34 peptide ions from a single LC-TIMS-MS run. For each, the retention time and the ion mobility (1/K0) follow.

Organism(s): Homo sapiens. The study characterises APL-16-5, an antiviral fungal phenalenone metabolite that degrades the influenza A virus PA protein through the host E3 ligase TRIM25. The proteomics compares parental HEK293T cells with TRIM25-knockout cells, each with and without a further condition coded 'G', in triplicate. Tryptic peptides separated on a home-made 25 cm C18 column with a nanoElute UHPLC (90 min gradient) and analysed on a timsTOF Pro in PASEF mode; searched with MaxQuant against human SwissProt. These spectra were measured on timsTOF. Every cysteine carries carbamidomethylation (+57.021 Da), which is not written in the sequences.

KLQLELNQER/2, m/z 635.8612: 25.1 min, 1/K0 0.948
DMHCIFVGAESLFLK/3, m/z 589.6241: 82.0 min, 1/K0 0.880
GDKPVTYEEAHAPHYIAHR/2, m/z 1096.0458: 13.3 min, 1/K0 1.226
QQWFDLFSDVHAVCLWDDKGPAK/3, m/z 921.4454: 81.2 min, 1/K0 1.119
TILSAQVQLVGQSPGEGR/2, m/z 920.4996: 50.0 min, 1/K0 1.132
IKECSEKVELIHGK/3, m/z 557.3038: 10.8 min, 1/K0 0.857
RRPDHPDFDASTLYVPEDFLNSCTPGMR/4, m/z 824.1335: 64.5 min, 1/K0 0.910
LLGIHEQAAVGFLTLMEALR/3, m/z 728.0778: 89.3 min, 1/K0 0.905
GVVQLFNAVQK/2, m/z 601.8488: 53.4 min, 1/K0 0.942
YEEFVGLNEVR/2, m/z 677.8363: 47.5 min, 1/K0 0.972
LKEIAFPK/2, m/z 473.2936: 27.5 min, 1/K0 0.852
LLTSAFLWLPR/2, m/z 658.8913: 83.3 min, 1/K0 0.961
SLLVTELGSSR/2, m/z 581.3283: 45.1 min, 1/K0 0.904
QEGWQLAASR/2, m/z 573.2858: 27.7 min, 1/K0 0.900
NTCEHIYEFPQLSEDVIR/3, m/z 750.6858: 59.9 min, 1/K0 0.908
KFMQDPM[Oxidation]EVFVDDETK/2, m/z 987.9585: 66.5 min, 1/K0 1.172
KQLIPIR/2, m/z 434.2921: 21.7 min, 1/K0 0.804
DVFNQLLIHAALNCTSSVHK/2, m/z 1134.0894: 67.4 min, 1/K0 1.334
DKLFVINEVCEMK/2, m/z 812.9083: 54.8 min, 1/K0 1.067
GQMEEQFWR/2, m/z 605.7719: 39.7 min, 1/K0 0.922
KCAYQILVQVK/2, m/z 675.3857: 36.5 min, 1/K0 1.006
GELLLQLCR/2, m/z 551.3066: 52.9 min, 1/K0 0.910
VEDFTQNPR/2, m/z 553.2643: 14.2 min, 1/K0 0.875
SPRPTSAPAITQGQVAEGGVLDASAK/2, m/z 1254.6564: 37.1 min, 1/K0 1.301
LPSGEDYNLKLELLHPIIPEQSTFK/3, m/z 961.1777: 70.4 min, 1/K0 1.113
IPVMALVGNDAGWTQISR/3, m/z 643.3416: 75.5 min, 1/K0 0.890
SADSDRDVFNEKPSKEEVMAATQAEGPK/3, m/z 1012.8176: 31.6 min, 1/K0 1.074
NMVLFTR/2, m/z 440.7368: 40.3 min, 1/K0 0.802
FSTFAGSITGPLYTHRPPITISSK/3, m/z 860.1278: 58.3 min, 1/K0 1.058
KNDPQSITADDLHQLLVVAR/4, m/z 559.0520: 61.7 min, 1/K0 0.827
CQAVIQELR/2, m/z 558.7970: 28.7 min, 1/K0 0.921
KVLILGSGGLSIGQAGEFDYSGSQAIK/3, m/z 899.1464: 65.3 min, 1/K0 1.018
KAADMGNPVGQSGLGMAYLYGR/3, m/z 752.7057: 54.6 min, 1/K0 0.937
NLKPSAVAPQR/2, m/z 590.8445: 10.3 min, 1/K0 0.926